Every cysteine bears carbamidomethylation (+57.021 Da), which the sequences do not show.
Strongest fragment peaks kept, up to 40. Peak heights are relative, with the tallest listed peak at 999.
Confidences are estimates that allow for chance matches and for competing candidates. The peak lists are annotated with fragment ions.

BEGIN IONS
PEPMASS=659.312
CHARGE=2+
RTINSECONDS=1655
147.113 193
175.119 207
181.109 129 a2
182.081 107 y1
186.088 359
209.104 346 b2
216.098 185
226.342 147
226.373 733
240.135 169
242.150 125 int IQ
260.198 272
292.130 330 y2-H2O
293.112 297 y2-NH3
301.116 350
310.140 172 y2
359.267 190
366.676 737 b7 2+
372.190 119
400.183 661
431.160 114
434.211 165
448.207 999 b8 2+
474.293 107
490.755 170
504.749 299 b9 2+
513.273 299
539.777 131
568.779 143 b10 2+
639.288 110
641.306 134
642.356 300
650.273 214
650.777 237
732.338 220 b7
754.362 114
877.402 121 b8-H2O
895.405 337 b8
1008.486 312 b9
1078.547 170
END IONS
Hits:
1) HALGSHEYIQY (99%)
Mods: none
Formula: C60H84N16O18
Calculated monoisotopic mass: 1316.6149 Da
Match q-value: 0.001
Source protein: Phosphatidylinositol 4-phosphate 3-kinase C2 domain-containing subunit beta (PIK3C2B, O00750)
Residues: 439-449
Organism: Homo sapiens
Specificity: one end was not made by the enzyme
Order not shown by the fragments: H1-A2, L3-E7

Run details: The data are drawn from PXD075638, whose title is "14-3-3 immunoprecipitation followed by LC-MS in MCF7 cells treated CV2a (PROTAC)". Source organism: Homo sapiens. Sample conditions: strain: MCF7; material: cells; extract: pan-14-3-3 immunoprecipitation. The protease here was trypsin. Instrument = Orbitrap Exploris 480; fragmentation = HCD.